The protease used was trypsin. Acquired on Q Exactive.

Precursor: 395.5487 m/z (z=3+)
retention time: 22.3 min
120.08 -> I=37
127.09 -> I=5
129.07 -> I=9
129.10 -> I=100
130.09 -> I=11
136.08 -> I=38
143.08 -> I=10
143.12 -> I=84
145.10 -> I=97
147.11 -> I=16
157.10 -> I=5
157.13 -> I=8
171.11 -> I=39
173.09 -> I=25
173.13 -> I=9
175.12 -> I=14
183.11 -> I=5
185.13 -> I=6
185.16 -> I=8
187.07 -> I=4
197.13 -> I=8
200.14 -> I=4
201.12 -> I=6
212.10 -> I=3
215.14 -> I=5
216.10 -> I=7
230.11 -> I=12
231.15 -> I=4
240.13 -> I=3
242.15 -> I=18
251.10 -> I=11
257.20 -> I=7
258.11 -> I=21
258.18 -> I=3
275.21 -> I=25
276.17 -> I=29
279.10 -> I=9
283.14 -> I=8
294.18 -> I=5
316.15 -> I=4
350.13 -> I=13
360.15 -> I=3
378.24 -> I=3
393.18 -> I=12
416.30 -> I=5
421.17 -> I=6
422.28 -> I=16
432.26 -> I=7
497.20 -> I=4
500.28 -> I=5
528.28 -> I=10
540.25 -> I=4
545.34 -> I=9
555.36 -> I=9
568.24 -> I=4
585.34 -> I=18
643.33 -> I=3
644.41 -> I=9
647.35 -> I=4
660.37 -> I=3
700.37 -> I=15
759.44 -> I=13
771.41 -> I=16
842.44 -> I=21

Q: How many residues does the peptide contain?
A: A total of 11 residues.

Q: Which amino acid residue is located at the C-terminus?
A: The residue is lysine (K).

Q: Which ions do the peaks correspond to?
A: y1+ 147.11; y2+ 275.21; y3+ 422.28; y4+ 585.34; y5+ 700.37; y6+ 771.41; y7+ 842.44; b2+ 173.09; b3+ 230.11; y1-H2O+ 129.10; y1-NH3+ 130.09; y2-H2O+ 257.20; y2-NH3+ 258.18; b3-H2O+ 212.10; a2+ 145.10; internal AGL 242.15; internal AAD 258.11; internal ADY 350.13; internal AADY 421.17; internal ADYF 497.20; Imm-F 120.08; Imm-Y 136.08

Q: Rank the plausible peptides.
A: TAGLAADYFKK 0.99

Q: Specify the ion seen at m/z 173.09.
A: The signal at m/z 173.09 corresponds to b2+, namely the first 2 residues (TA), charge 1+.

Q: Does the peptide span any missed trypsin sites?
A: The count is 1, after K10.

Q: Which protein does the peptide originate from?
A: Nephrocystin 3-like N-terminal domain-containing protein (CC77DRAFT_972484, A0A177D8A3, Alternaria alternata), residues 2139 to 2149 (other genes whose proteins hold it: 1).